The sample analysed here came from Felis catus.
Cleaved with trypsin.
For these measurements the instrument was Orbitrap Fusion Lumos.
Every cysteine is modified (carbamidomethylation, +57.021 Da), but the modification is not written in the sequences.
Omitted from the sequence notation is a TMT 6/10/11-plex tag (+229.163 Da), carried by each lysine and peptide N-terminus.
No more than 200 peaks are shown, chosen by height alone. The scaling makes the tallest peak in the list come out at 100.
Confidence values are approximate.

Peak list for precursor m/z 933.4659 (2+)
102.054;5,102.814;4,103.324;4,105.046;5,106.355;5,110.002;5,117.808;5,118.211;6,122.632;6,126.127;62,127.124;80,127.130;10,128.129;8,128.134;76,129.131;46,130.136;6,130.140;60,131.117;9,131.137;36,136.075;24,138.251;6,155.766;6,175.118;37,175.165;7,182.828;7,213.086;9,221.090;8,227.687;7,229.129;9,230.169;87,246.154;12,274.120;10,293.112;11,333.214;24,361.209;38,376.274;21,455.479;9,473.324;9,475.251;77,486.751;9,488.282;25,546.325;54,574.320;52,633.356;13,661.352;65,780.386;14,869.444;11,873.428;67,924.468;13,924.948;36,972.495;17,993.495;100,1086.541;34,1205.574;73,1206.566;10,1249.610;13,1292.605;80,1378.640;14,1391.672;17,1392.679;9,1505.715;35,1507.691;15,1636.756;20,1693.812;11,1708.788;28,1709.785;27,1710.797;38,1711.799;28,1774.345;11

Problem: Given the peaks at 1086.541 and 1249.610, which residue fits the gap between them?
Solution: Between the peaks lies a gap of 163.069, matching tyrosine (Y), for which the residue mass is 163.063.

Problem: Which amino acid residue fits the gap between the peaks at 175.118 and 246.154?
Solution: Delta = 71.036; match: alanine (A) (residue mass 71.037).

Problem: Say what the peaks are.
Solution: 175.118 y1 +R | 246.154 y2 +A | 488.282 y4 +EL | 780.386 y6 +YE | 993.495 y8 +VN | 1205.574 y10 +PD | 1292.605 y11 +S | 1391.672 y12 +V | 1505.715 y13 +N | 361.209 b1 +M | 475.251 b2 +N | 574.320 b3 +V | 661.352 b4 +S | 873.428 b6 +PD | 972.495 b7 +V | 1086.541 b8 +N | 1249.610 b9 +Y | 1378.640 b10 +E | 1507.691 b11 +E | 229.129 y2-NH3 | 333.214 a1 | 546.325 a3 | 633.356 a4 | 924.948 p-NH3++ | 213.086 internal-PD | 293.112 internal-YE | 102.054 E immonium | 136.075 Y immonium | 230.169 intact tag | 126.127 reporter ion | 127.124 reporter ion | 127.130 reporter ion | 128.129 reporter ion | 128.134 reporter ion | 129.131 reporter ion | 130.136 reporter ion | 130.140 reporter ion | 131.137 reporter ion | 1392.679 y12 isotope

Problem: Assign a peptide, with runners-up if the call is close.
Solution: MNVSPDVNYEELAR, 99%